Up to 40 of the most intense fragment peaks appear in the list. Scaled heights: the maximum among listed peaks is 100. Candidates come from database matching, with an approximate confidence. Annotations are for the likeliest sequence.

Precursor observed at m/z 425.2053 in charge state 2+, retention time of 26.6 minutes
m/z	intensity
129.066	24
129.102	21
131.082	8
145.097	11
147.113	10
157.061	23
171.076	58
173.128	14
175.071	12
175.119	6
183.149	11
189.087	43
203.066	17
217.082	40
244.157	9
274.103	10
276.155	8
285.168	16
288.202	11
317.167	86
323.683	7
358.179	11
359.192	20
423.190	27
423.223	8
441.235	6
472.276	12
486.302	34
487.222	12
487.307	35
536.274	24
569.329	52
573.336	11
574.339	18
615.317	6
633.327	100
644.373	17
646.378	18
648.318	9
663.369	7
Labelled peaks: 129.10 -> y(1)-H2O | 147.11 -> y(1) | 189.09 -> a(2) | 217.08 -> b(2) | 276.16 -> y(2) | 285.17 -> y(5)-CH4SO^2+ | 317.17 -> y(5)^2+ | 358.18 -> internal PLM[Oxidation] | 359.19 -> y(3)-CH4SO | 423.19 -> y(3) | 472.28 -> y(4)-CH4SO | 487.22 -> internal PLM[Oxidation]E | 536.27 -> y(4) | 569.33 -> y(5)-CH4SO | 615.32 -> y(5)-H2O | 633.33 -> y(5)
Candidate sequences:
- TDPLM[Oxidation]EK (confidence 0.99)
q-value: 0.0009 | Neutral mass: 848.396 Da

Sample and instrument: Sample species: Chlamydomonas reinhardtii. The sample: material: soluble secretome of mating gametes; extract: SDS-PAGE gel slice, tryptic digest. Cleaved with trypsin. The instrument used was Orbitrap Fusion.